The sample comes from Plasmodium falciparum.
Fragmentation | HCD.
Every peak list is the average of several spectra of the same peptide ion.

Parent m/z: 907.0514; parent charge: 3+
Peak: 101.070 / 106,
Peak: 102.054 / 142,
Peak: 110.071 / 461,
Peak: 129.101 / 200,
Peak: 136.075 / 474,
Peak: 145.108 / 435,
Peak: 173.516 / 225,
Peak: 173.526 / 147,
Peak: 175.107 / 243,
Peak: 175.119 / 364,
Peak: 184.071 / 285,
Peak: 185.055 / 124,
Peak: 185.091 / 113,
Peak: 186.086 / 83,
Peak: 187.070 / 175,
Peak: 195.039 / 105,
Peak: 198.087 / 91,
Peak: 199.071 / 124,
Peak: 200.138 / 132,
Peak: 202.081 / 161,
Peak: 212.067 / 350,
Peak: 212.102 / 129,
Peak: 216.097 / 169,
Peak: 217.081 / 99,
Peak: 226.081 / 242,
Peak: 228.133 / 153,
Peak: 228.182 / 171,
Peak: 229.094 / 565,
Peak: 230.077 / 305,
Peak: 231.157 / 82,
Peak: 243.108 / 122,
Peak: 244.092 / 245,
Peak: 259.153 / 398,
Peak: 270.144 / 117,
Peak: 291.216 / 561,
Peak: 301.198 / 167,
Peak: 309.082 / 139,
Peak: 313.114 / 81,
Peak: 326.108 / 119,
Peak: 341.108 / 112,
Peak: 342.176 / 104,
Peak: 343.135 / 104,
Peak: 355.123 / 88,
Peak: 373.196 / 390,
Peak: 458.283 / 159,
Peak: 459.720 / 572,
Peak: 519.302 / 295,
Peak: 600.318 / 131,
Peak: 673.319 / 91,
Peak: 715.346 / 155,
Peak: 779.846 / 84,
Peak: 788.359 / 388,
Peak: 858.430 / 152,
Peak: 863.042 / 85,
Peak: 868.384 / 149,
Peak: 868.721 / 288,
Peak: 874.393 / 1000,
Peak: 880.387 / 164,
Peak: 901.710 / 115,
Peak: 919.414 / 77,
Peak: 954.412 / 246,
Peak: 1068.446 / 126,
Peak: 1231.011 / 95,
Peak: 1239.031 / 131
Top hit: [+144.1021]-NNLNDS[+79.9663]FDSLNNNDNNNMNRR 90%
PTMs: an iTRAQ 4-plex tag on the N-terminus and phosphorylation on S6 | Molecular formula: C100[13C]3H164N38[15N]O44PS | Calculated monoisotopic mass: 2718.1324 Da | Share of listed intensity explained: 35% | Bonds covered: 8 of 20 | Order not fixed by the main ion series: L3-N4, F7-D8, S9-D14, N15-R20
Fragment ions: y1 = 175.119 | y7++ = 459.720 | y13++ = 788.359 | y15++ = 919.414 | y20++ = 1231.011 | b1 = 259.153 | b2 = 373.196 | b4 = 600.318 | b5 = 715.346 | y5-NH3 = 673.319 | y13-NH3++ = 779.846 | y18-H3PO4++ = 1068.446 | a1 = 231.157 | a3 = 458.283 | precursor-H3PO4+++ = 874.393 | int NLN = 342.176 | int NNN = 343.135 | whole tag = 145.108